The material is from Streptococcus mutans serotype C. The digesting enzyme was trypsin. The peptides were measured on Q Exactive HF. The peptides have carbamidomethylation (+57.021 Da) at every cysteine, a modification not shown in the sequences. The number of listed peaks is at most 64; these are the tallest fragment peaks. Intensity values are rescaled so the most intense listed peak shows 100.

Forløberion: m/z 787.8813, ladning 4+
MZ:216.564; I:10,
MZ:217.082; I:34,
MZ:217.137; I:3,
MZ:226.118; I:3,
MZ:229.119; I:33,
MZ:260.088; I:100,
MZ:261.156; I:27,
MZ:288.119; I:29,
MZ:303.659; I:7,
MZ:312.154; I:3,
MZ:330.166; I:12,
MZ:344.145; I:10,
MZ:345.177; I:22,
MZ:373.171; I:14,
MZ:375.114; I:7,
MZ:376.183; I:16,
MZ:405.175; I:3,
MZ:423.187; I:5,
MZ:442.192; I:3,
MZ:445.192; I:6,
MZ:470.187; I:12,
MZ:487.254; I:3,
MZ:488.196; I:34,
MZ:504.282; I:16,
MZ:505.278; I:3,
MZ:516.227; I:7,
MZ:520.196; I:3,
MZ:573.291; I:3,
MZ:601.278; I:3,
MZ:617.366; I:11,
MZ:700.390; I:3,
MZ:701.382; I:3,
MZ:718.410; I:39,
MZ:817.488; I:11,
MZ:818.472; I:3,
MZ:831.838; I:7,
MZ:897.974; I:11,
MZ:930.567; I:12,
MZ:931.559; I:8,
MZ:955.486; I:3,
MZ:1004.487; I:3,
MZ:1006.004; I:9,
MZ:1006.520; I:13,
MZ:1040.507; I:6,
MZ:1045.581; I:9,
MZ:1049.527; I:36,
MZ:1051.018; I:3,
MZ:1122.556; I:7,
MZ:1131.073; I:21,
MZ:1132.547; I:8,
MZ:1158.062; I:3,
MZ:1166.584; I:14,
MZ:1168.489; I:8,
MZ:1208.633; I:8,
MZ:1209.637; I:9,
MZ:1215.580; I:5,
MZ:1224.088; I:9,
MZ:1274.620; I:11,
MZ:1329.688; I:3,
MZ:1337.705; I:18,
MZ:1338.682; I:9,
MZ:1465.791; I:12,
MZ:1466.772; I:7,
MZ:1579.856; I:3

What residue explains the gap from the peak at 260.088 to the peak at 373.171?
Peak-to-peak difference 113.083; matches leucine or isoleucine (L/I), residue mass 113.084.

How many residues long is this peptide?
Number of residues: 28.

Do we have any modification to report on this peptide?
No, there is none to report.

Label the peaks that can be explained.
- y2, 261.156
- y3, 376.183
- y4, 504.282
- y5, 617.366
- y6, 718.410
- y7, 817.488
- y8, 930.567
- y9, 1045.581
- y10, 1208.633
- y11, 1337.705
- y12, 1465.791
- y15 2+, 897.974
- y16 2+, 955.486
- y17 2+, 1006.004
- y18 2+, 1049.527
- y19 2+, 1131.073
- y20 2+, 1166.584
- y21 2+, 1224.088
- y22 2+, 1274.620
- b3, 260.088
- b4, 373.171
- b5, 488.196
- b6, 601.278
- y4-NH3, 487.254
- y6-H2O, 700.390
- y6-NH3, 701.382
- y18-H2O 2+, 1040.507
- y19-NH3 2+, 1122.556
- y20-NH3 2+, 1158.062
- y21-NH3 2+, 1215.580
- b5-H2O, 470.187
- a4, 345.177
- a6, 573.291
- int. TD, 217.082
- int. DI, 229.119
- int. TDA, 288.119
- int. DIT-H2O, 312.154
- int. DIT, 330.166
- int. DID, 344.145
- int. AYST, 423.187
- int. DITD, 445.192
- y10 iso1, 1209.637

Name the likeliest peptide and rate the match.
#1 SGDIDITDAYSTDSEIKEYDLVTLKDNK | 99%

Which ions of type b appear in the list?
b3, b4, b5 and b6.